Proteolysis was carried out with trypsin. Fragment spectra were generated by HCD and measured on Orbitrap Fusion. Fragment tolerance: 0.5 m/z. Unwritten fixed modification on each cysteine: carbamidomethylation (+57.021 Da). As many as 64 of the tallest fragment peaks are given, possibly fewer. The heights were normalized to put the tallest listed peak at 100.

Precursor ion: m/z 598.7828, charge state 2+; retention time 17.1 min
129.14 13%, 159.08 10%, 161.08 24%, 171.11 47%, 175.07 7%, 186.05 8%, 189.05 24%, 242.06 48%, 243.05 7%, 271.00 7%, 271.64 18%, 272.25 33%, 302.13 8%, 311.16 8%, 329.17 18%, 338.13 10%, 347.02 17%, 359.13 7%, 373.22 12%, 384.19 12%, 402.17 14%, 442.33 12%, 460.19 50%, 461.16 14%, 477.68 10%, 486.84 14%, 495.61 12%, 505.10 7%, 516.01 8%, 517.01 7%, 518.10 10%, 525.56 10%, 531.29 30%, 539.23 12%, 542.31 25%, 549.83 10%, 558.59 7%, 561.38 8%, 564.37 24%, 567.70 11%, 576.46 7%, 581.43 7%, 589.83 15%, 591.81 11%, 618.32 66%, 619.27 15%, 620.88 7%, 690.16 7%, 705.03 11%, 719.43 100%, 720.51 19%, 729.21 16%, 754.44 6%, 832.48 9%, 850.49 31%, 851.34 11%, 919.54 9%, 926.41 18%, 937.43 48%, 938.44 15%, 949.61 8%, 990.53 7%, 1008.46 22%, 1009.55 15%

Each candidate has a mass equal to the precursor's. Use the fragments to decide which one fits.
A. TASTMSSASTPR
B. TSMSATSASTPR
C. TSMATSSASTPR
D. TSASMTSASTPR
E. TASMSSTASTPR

Answer: D (TSASMTSASTPR). Matched b and y ions: 8 for A, 10 for B, 10 for C, 13 for D and 7 for E.

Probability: 99%
Ions assigned:
| m/z | ion |
|---|---|
| 175.07 | y1 +R |
| 272.25 | y2 +P |
| 373.22 | y3 +T |
| 531.29 | y5 +AS |
| 618.32 | y6 +S |
| 719.43 | y7 +T |
| 850.49 | y8 +M |
| 937.43 | y9 +S |
| 1008.46 | y10 +A |
| 189.05 | b2 +TS |
| 347.02 | b4 +AS |
| 442.33 | y4-H2O |
| 990.53 | y10-H2O |
| 171.11 | b2-H2O |
| 242.06 | b3-H2O |
| 329.17 | b4-H2O |
| 161.08 | a2 |
| 460.19 | y4 or b5-H2O |
| 589.83 | precursor-H2O(2+) |
| 619.27 | y6 13C |
| 720.51 | y7 13C |
| 851.34 | y8 13C |
| 938.44 | y9 13C |
| 1009.55 | y10 13C |